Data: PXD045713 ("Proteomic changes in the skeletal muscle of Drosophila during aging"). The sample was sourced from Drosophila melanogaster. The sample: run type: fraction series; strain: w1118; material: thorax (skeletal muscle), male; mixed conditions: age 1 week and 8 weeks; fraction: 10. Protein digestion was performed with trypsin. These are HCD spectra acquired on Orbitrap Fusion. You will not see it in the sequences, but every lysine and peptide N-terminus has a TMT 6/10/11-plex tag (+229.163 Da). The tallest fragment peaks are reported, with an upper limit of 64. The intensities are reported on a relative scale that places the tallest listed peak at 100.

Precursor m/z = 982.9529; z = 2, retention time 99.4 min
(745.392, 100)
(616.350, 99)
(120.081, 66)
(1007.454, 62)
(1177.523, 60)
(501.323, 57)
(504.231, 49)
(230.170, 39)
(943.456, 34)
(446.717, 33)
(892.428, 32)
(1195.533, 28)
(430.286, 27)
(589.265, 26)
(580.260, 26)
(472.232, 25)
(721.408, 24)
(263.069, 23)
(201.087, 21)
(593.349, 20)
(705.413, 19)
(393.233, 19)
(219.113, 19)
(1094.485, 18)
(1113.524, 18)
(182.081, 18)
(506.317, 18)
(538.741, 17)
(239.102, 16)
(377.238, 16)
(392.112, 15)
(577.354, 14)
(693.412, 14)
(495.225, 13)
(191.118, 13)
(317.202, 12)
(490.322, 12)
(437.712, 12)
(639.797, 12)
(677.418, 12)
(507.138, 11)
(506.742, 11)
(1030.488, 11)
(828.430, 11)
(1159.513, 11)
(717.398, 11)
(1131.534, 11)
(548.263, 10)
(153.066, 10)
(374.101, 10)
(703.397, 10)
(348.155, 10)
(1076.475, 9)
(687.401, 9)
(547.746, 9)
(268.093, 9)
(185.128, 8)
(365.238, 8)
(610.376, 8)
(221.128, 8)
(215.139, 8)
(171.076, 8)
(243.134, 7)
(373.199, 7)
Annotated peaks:
imm(F)	120.081
y1	182.081
internal-LA	185.128
internal-FA-CO	191.118
internal-AE	201.087
internal-EL-CO	215.139
internal-FA	219.113
tag ion	230.170
y2	239.102
internal-EL	243.134
internal-M[+15.9949]D	263.069
b1	317.202
internal-FAE	348.155
internal-DEM[+15.9949]-H2O	374.101
internal-DEM[+15.9949]	392.112
b2	430.286
b3	501.323
internal-DEM[+15.9949]D	507.138
b4	616.350
a5	717.398
b5	745.392
b6-CH4SO	828.430
b6	892.428
b7-CH4SO	943.456
b7	1007.454
b8-CH4SO	1030.488
b8-H2O	1076.475
b8	1094.485
b9-CH4SO	1131.534
b9-H2O	1177.523
b9	1195.533
Best hit: SLADEM[+15.9949]DSTFAELAGY
Confidence in the match: almost certain
Runners-up: none
Modifications: oxidation on M6 | Molecular formula: C82[13C]4H130N17[15N]O32S | Calculated mass: 1963.8924 Da | Precursor mass error: -0.6 ppm | Explained intensity: 63% | Cleavages seen: 11 of 15 | Source protein: Isoform Embryonic of Tropomyosin-2 (Tm2, P09491-2) | Residues: 269-284 | Organism: Drosophila melanogaster